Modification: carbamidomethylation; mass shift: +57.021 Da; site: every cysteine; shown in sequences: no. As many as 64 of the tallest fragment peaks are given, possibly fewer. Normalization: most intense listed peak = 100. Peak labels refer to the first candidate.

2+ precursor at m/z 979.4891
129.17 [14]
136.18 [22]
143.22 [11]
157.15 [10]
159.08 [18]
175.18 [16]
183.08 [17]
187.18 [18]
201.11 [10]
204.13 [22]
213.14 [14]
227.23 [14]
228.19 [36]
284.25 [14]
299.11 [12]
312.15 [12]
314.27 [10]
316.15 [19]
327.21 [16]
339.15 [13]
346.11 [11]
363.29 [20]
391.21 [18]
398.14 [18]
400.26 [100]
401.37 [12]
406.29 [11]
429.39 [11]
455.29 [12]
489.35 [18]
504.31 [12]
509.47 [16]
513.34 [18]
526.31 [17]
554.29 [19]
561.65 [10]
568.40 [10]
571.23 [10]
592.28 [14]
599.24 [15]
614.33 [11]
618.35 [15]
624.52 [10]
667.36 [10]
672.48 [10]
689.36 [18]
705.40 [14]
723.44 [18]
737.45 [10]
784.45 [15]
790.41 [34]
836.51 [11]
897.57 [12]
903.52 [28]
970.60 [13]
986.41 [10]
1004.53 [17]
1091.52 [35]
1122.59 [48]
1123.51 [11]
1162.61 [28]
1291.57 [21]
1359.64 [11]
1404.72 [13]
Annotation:
a2	129.17
imm. Y	136.18
b2	157.15
imm. W	159.08
y1	175.18
b3	228.19
a4	363.29
b4	391.21
y3	489.35
a5	526.31
b5	554.29
y4	618.35
b6	667.36
y5	689.36
y13²⁺	784.45
y6	790.41
y7	903.52
parent-H2O²⁺	970.60
y8	1004.53
y9	1091.52
y10	1162.61
y11	1291.57
y12	1404.72
Suggested sequence: GVAYYIEASTLTAEQWR (99%)
Calculated mass: 1956.9581 Da
Matched intensity: 41%
Bond coverage: 14 of 16
Neutral mass: 1956.964 Da
Residues whose order the peaks leave open: G1-V2, Q15-W16

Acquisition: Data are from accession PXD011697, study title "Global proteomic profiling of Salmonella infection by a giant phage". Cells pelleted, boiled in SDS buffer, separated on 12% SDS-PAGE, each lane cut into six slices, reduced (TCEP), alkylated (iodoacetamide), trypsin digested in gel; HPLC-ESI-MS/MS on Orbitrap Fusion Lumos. Experimental condition: organism: Salmonella enterica serovar Typhimurium; material: cells; medium: M9CA medium with glucose. Proteolysis was carried out with trypsin. Analysis was carried out on Orbitrap Fusion Lumos. Fragment tolerance: 0.5 m/z.